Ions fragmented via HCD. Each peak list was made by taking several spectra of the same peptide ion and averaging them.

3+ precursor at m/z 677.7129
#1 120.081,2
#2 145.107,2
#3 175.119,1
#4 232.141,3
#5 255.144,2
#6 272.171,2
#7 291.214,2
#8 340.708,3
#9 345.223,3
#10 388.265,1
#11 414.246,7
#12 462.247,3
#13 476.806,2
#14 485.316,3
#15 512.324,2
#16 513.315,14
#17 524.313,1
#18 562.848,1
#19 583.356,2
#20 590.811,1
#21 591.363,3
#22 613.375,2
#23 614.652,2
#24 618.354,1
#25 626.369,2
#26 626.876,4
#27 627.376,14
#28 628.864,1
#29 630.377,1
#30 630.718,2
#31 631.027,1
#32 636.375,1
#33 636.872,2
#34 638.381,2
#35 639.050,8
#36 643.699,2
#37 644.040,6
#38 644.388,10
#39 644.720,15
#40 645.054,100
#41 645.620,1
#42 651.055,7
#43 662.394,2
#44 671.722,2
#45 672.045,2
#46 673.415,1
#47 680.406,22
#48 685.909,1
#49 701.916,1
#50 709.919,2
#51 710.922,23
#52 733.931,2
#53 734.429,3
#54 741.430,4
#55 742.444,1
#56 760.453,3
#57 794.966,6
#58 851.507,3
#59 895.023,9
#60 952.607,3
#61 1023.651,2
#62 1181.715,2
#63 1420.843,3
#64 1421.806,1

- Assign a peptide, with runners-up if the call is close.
  [+144.1021]-SLS[+79.9663]VPAAGTAK[+144.1021]PPTLPR, confident

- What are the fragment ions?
  145.107	cleaved tag
175.119	y1+
232.141	b1+
255.144	y2-NH3+
272.171	y2+
340.708	y6++
345.223	b2+
414.246	b3-H3PO4+
476.806	y7++
512.324	y8++
513.315	b4-H3PO4+
562.848	y9++
583.356	y5+
591.363	y10++
626.876	y11++
627.376	b11-H3PO4++
645.054	precursor-H3PO4+++
662.394	y12++
672.045	precursor-NH3+++
680.406	y6+
701.916	y13-H2O++
710.922	y13++
760.453	y14++
794.966	y15-H3PO4++
851.507	y16-H3PO4++
952.607	y7+
1023.651	y8+
1181.715	y10+
1420.843	y13+

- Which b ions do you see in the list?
  b1 and b2.

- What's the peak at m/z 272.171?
  The peak at m/z 272.171 is the ion y2+, which here means the last 2 residues (PR), charge 1+.

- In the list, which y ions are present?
  y1, y2, y5, y6, y7, y8, y9, y10, y11, y12, y13 and y14.